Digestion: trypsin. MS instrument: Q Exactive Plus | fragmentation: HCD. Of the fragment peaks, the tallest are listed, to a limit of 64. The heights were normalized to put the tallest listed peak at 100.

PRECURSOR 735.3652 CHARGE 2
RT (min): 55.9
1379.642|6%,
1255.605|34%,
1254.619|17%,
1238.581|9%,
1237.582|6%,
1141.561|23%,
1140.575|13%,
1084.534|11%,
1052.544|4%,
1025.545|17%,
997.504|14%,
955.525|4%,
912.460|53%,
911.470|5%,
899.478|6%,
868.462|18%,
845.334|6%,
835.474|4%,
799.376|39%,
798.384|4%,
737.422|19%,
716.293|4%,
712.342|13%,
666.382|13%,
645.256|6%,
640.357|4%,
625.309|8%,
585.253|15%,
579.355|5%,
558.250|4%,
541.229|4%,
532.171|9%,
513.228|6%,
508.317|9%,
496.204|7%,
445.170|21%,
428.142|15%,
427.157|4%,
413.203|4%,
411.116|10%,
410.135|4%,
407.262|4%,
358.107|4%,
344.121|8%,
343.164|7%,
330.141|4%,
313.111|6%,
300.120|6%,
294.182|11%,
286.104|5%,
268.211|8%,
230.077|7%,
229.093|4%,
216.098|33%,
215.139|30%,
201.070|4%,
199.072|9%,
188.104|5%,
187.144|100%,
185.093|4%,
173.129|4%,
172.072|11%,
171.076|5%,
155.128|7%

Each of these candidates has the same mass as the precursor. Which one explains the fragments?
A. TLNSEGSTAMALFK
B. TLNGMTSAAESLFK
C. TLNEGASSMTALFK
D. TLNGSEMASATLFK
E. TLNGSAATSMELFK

The answer is D, TLNGSEMASATLFK.

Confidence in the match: 0.90
Peak assignments: int. NG (172.07) | a2 (187.14) | b2 (215.14) | y2 (294.18) | y3 (407.26) | y4 (508.32) | y5 (579.36) | b6-NH3 (585.25) | y6 (666.38) | b7-NH3 (716.29) | y7 (737.42) | y8 (868.46) | y9 (997.50) | y10 (1084.53) | y11 (1141.56) | y12-H2O (1237.58) | y12-NH3 (1238.58) | y12 (1255.61)